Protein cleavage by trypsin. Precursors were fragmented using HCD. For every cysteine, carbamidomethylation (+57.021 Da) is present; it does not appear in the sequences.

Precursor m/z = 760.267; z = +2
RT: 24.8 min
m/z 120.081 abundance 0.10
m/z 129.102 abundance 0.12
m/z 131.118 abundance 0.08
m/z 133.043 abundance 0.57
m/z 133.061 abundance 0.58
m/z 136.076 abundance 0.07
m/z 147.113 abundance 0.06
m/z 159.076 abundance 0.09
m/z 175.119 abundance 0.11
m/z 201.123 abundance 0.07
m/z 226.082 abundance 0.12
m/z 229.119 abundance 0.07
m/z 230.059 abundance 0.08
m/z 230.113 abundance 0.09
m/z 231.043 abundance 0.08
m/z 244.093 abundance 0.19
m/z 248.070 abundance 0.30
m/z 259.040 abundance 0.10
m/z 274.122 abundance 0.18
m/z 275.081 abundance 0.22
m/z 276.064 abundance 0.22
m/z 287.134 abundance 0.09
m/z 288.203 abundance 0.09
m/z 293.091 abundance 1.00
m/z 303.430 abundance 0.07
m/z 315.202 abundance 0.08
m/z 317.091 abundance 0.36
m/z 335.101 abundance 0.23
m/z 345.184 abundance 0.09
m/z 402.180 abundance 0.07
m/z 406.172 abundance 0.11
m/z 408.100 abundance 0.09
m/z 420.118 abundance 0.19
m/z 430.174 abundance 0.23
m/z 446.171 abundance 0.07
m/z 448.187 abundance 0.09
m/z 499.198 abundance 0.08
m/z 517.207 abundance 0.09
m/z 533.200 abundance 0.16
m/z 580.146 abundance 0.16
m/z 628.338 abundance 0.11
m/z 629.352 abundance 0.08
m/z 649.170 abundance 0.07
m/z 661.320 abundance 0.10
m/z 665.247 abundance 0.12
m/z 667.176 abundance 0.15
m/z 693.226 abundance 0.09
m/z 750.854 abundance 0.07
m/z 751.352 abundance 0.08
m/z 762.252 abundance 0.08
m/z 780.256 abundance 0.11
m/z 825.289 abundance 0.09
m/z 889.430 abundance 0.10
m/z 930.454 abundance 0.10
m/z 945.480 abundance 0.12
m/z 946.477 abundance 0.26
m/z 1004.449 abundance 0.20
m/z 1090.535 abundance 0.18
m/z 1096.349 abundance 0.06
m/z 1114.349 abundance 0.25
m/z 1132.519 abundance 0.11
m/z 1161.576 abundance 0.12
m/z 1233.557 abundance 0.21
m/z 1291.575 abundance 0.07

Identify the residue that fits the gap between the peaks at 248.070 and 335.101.
Spacing 87.031 -> serine (S), residue mass 87.032.

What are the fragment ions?
* 133.06 = y1
* 293.09 = y2
* 406.17 = y3
* 665.25 = y6
* 825.29 = y7
* 248.07 = b2
* 335.10 = b3
* 448.19 = b4
* 1114.35 = b10
* 275.08 = y2-H2O
* 276.06 = y2-NH3
* 230.06 = b2-H2O
* 317.09 = b3-H2O
* 430.17 = b4-H2O
* 517.21 = b5-H2O
* 1096.35 = b10-H2O
* 408.10 = internal-SCC
* 420.12 = internal-CSGD
* 446.17 = internal-GDLC
* 133.04 = imm C(cam)

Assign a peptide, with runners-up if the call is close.
1) SCSLSCCSGDLCN - 99%

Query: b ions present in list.
b2, b3, b4 and b10.

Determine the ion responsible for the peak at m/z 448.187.
The signal at m/z 448.187 is annotated b4: the first 4 residues (SCSL), charge 1+.

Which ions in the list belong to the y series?
y1, y2, y3, y6 and y7.